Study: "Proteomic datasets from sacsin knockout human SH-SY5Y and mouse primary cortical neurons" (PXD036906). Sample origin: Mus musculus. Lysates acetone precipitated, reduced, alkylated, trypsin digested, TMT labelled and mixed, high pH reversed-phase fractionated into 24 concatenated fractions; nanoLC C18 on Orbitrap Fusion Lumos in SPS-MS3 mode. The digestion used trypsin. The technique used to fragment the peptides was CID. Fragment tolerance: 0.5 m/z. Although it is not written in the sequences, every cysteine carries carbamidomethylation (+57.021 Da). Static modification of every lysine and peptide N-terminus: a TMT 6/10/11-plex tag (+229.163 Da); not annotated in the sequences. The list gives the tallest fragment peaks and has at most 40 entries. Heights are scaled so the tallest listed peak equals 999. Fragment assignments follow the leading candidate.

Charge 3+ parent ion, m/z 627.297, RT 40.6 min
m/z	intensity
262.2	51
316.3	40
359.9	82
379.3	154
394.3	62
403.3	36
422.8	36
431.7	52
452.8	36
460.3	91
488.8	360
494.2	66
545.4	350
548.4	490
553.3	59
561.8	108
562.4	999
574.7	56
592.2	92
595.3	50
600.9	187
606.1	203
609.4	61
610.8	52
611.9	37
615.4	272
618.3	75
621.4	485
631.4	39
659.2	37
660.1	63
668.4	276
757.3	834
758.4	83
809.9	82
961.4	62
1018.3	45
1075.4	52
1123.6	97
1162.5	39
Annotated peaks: 262.2 (y2 +SR) | 545.4 (y5 +GPE) | 660.1 (y6 +D) | 757.3 (y7 +P) | 379.3 (y7 2+) | 452.8 (y8 2+ +F) | 961.4 (y9 +G) | 1018.3 (y10 +G) | 1075.4 (y11 +G) | 1162.5 (y12 +S) | 494.2 (b2 +TY) | 631.4 (b3 +H) | 316.3 (b3 2+) | 359.9 (b4 2+ +S) | 403.3 (b5 2+ +S) | 431.7 (b6 2+ +G) | 460.3 (b7 2+ +G) | 488.8 (b8 2+ +G) | 1123.6 (b9 +F) | 562.4 (b9 2+) | 610.8 (b10 2+ +P) | 668.4 (b11 2+ +D) | 809.9 (b14 2+ +GPE) | 553.3 (b9-H2O 2+) | 659.2 (b11-H2O 2+) | 621.4 (prec-H2O 3+) | 758.4 (y7 iso1)
Ranking:
1) TYHSSGGGFPDGPESR | 0.99
Modified residues: only the fixed ones | Intensity explained: 73% | Backbone bonds with an ion: 11 of 15 | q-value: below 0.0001 | Protein match: Splicing regulator ARVCF (Arvcf, P98203) | Taxon: Mus musculus | Neutral mass: 1878.869 Da | Stretches of unproven order: T1-Y2, G12-E14, S15-R16